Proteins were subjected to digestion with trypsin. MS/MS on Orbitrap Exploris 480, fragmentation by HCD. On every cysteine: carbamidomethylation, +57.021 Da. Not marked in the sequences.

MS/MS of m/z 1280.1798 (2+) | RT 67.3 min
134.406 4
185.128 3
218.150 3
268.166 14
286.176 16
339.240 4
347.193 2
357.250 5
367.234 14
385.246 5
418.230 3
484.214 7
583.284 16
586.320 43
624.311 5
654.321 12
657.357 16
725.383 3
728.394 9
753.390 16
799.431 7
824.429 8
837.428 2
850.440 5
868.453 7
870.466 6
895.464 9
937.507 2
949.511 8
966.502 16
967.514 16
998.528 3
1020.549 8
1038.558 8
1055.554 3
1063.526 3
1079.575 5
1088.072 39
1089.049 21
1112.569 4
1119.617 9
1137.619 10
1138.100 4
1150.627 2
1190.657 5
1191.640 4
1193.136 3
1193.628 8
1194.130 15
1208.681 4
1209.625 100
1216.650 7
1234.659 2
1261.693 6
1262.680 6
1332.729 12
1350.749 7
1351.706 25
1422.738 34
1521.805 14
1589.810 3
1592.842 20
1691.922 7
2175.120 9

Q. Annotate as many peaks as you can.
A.
185.128 b2
218.150 y2
268.166 b3-H2O
286.176 b3
347.193 y3
357.250 a4
367.234 b4-H2O
385.246 b4
418.230 y4
586.320 y6
657.357 y7
728.394 y8
799.431 y9
850.440 b11-H2O
868.453 b11
870.466 y10
949.511 b12-H2O
967.514 b12
998.528 y12
1020.549 b13-H2O
1038.558 b13
1055.554 y13
1088.072 y28²⁺
1112.569 y14
1119.617 b14-H2O
1137.619 b14
1190.657 b15-H2O
1209.625 y15
1261.693 b16-H2O
1332.729 b17-H2O
1350.749 b17
1351.706 y17
1422.738 y18
1521.805 y19
1592.842 y20
1691.922 y21
2175.120 y28

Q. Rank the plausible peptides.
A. LATVPSGGGGAVAVAAAPGGGAAAAAPAAEAK (near certain, 99%)